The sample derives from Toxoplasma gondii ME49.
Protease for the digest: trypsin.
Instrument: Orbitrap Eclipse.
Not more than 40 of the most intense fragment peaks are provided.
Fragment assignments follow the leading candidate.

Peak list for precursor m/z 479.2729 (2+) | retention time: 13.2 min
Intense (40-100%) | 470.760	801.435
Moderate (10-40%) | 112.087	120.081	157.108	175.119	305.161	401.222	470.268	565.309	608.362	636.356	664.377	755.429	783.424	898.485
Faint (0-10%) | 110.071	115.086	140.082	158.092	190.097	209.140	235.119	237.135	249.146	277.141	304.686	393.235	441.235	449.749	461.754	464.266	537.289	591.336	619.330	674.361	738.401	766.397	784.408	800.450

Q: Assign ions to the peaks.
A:
110.071: Imm-H
112.087: Imm-R-NH3
120.081: Imm-F
157.108: y1-H2O+
158.092: y1-NH3+
175.119: y1+
209.140: internal HV-CO
237.135: internal HV
277.141: b2-NH3+
305.161: y2-NH3+
393.235: b3+
401.222: y7++
470.268: precursor-H2O++
470.760: precursor-NH3++
537.289: b5+
565.309: y5+
608.362: a6+
619.330: b6-NH3+
636.356: b6+
664.377: y6+
755.429: a7+
766.397: b7-NH3+
783.424: b7+
784.408: y7-NH3+
801.435: y7+

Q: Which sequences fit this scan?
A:
- RHVSGVFR: very high